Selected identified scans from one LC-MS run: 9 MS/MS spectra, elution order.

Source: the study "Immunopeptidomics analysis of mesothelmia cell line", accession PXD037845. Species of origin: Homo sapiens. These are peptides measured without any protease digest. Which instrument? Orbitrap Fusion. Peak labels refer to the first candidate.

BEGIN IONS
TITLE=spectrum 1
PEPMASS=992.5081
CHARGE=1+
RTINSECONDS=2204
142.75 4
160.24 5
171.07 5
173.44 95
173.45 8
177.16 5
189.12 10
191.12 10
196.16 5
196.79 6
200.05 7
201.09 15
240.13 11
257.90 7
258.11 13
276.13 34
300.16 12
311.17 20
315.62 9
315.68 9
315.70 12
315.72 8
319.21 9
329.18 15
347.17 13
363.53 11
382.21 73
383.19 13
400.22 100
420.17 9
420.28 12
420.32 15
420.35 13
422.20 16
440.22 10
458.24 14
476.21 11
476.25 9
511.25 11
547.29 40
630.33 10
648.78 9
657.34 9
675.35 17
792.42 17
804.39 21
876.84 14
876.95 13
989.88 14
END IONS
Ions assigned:
189.12: y2
792.42: y7
201.09: b2
329.18: b3
400.22: b4
547.29: b5
675.35: b6
804.39: b7
300.16: y3-H2O
382.21: b4-H2O
383.19: b4-NH3
657.34: b6-H2O
347.17: int. AFQ
476.21: int. AFQE
476.25: int. EKAF
Putative IDs:
1) AEKAFQEGI | near certain
Chemical formula: C44H69N11O15 | Neutral mass: 991.501 Da

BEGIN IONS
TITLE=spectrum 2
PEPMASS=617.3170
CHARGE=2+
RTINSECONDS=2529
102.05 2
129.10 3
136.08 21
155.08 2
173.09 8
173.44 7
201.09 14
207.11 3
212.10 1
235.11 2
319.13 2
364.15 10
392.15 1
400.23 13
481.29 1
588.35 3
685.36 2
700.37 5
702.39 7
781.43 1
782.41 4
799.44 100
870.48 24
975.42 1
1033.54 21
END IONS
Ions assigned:
588.35: y6
702.39: y7
799.44: y8
400.23: y8(2+)
870.48: y9
1033.54: y10
201.09: b2
364.15: b3
685.36: y7-NH3
781.43: y8-H2O
782.41: y8-NH3
173.09: a2
207.11: int. YA-CO
212.10: int. PN
235.11: int. YA
481.29: int. PNLR
102.05: immonium E
136.08: immonium Y
Putative IDs:
1) AEYAPNLRGSGV | very likely
Chemical formula: C53H84N16O18 | Neutral mass: 1232.619 Da

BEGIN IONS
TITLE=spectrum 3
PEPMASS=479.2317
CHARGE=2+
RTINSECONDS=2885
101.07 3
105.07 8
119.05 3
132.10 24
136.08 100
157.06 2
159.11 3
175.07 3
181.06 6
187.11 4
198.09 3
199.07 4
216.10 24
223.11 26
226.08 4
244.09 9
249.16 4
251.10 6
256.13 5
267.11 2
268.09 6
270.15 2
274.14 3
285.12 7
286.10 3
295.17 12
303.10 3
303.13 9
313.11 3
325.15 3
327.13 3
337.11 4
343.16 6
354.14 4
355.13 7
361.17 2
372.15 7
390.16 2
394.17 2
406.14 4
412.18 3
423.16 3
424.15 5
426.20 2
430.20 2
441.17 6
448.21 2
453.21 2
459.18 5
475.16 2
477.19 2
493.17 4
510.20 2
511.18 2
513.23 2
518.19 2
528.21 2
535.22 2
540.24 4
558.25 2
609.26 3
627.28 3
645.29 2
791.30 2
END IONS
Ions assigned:
132.10: y1
295.17: y2
216.10: b2
303.13: b3
390.16: b4
477.19: b5
198.09: b2-H2O
199.07: b2-NH3
285.12: b3-H2O
286.10: b3-NH3
372.15: b4-H2O
459.18: b5-H2O
558.25: b6-H2O
645.29: b7-H2O
157.06: int. SS-H2O
159.11: int. SV-CO
175.07: int. SS
187.11: int. SV
223.11: int. SY-CO
251.10: int. SY
256.13: int. SSV-H2O
274.14: int. SSV
361.17: int. SSSV
101.07: immonium Q
136.08: immonium Y
Putative IDs:
1) SQSSSVSYL | near certain
Chemical formula: C40H64N10O17 | Neutral mass: 956.449 Da

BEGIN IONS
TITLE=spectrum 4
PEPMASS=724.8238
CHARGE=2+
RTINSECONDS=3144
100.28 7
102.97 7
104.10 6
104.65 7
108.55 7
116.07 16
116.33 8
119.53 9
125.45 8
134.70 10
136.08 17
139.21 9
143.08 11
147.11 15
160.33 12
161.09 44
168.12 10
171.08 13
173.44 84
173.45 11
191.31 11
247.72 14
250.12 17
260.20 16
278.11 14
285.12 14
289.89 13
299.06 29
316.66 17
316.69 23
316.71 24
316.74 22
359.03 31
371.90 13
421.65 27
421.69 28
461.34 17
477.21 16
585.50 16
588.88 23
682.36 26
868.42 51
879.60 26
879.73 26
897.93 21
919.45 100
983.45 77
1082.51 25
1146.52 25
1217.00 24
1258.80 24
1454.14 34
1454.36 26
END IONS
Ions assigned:
147.11: y1
260.20: y2
682.36: y5
868.42: y7
983.45: y8
1146.52: y9
919.45: y8-CH4SO
1082.51: y9-CH4SO
171.08: b2-H2O
285.12: b3-H2O
161.09: a2
136.08: immonium Y
Putative IDs:
1) STNYDDAM(ox)QFLK | near certain
Chemical formula: C62H93N15O23S | Neutral mass: 1447.633 Da

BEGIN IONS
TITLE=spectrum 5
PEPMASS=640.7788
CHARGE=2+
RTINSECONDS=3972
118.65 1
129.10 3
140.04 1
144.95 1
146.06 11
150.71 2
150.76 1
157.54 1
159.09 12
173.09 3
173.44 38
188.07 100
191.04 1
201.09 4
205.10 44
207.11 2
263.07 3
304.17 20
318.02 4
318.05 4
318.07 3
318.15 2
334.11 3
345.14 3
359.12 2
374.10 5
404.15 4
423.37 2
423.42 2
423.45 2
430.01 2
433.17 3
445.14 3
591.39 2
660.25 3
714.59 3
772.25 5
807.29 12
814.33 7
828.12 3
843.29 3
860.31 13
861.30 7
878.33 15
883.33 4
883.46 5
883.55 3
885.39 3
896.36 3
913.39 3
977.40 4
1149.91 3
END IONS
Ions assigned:
205.10: y1
304.17: y2
201.09: b2
660.25: b6
807.29: b7
878.33: b8
977.40: b9
814.33: b8-CH4SO
860.31: b8-H2O
861.30: b8-NH3
913.39: b9-CH4SO
173.09: a2
318.15: int. M(ox)AV
334.11: int. DM(ox)A
345.14: int. ETN
359.12: int. NED
433.17: int. DM(ox)AV
159.09: immonium W
Putative IDs:
1) AETNEDM(ox)AVVW | near certain
Chemical formula: C54H81N13O21S | Neutral mass: 1279.543 Da

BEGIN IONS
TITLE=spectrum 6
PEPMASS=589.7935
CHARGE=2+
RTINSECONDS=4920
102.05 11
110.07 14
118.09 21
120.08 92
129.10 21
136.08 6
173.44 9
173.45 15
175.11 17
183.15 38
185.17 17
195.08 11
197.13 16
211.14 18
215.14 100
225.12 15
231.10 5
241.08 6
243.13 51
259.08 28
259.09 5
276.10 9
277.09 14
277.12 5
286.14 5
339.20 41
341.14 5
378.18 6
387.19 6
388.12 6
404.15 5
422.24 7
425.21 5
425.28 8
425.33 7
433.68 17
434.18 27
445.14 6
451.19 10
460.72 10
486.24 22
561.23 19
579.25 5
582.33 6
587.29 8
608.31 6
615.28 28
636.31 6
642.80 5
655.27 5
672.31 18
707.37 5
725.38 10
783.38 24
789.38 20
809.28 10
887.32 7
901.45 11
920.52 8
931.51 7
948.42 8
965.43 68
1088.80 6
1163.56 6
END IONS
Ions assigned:
118.09: y1
175.11: y2
451.19: y4
579.25: y5
789.38: y7
243.13: b2
286.14: y3-H2O
387.19: y4-CH4SO
561.23: y5-H2O
725.38: y7-CH4SO
225.12: b2-H2O
582.33: b5-H2O
102.05: a1
215.14: a2
339.20: int. PIQ
486.24: int. PIQM(ox)
615.28: int. PIQM(ox)E
672.31: int. PIQM(ox)EG
120.08: immonium F
Putative IDs:
1) ELFPIQM(ox)EGV | near certain
Chemical formula: C53H83N11O17S | Neutral mass: 1177.572 Da

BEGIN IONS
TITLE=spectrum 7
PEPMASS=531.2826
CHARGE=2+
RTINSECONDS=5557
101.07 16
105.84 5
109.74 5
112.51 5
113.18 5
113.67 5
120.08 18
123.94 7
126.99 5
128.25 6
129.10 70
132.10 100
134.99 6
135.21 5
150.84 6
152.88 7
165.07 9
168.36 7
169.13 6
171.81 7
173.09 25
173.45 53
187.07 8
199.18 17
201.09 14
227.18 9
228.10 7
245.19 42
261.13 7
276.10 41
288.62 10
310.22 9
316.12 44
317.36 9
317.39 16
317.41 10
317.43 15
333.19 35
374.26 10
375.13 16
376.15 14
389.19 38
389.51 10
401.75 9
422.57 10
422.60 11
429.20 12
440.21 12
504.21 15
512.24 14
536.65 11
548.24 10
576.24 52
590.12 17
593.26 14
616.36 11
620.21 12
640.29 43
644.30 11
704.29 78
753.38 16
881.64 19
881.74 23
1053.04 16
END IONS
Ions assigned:
132.10: y1
245.19: y2
201.09: b2
316.12: b3
429.20: b4
576.24: b5
704.29: b6
227.18: y2-H2O
512.24: b5-CH4SO
640.29: b6-CH4SO
753.38: b7-CH4SO
173.09: a2
548.24: a5
376.15: int. DLM(ox)
389.19: int. LM(ox)Q
504.21: int. DLM(ox)Q
101.07: immonium Q
Putative IDs:
1) AEDLM(ox)QLLI | near certain
Chemical formula: C46H80N10O16S | Neutral mass: 1060.551 Da

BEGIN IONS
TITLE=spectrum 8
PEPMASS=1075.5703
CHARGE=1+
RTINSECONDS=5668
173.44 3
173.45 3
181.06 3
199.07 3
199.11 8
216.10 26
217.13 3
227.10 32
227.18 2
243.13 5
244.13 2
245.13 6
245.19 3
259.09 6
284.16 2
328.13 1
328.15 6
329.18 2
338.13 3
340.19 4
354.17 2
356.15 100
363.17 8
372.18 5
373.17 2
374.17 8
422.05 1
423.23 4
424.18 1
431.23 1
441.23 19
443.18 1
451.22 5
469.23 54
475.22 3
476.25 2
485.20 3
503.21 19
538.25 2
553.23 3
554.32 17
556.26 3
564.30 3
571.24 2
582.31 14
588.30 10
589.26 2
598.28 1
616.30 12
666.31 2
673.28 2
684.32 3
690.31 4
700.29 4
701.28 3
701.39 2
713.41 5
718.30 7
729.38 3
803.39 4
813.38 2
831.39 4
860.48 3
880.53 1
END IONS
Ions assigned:
245.19: y2
713.41: y6
860.48: y7
216.10: b2
363.17: b3
589.26: b5
718.30: b6
831.39: b7
227.18: y2-H2O
700.29: b6-H2O
701.28: b6-NH3
813.38: b7-H2O
690.31: a6
803.39: a7
Putative IDs:
1) SQFPEEILL | very likely
Chemical formula: C50H78N10O16 | Neutral mass: 1074.563 Da

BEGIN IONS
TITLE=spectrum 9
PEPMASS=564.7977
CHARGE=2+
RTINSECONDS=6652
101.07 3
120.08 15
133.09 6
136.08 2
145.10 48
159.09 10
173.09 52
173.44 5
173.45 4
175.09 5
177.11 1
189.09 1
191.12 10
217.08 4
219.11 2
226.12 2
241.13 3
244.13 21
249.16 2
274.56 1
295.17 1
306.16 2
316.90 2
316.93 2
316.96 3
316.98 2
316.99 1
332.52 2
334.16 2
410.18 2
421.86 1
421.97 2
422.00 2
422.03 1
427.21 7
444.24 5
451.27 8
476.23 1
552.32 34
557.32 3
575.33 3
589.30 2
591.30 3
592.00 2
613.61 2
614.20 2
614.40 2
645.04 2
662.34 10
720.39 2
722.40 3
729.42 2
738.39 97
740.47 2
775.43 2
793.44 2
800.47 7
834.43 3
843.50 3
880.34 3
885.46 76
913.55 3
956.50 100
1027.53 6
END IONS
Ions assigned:
295.17: y2
451.27: y3
552.32: y4
738.39: y5
885.46: y6
956.50: y7
1027.53: y8
173.09: b2
244.13: b3
834.43: b7
720.39: y5-H2O
226.12: b3-H2O
145.10: a2
191.12: int. AF-CO
219.11: int. AF
306.16: int. FW-CO
334.16: int. FW
444.24: int. WTR
476.23: int. AAFW
557.32: int. WTRL
591.30: int. FWTR
120.08: immonium F
136.08: immonium Y
159.09: immonium W
Putative IDs:
1) TAAFWTRLY | near certain
Chemical formula: C55H77N13O13 | Neutral mass: 1127.581 Da
Looks chimeric with: SEIADLNVRI/2 at m/z 565.32, with b2 217.08, y5 614.40, y6 729.42, y7 800.47, y8 913.55